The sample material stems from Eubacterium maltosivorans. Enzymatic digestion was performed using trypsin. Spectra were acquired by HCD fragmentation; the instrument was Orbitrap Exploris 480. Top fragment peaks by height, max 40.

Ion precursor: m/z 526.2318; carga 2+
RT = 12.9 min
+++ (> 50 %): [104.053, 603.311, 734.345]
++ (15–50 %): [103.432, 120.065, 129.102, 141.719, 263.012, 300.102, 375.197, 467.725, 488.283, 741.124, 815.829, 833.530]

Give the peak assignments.
104.053 [M immonium], 129.102 [y1-H2O+], 300.102 [b3-H2O+], 375.197 [y3+], 488.283 [y4+], 603.311 [y5+], 734.345 [y6+]

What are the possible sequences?
EGMMDINNK
Confidence in the match: 0.99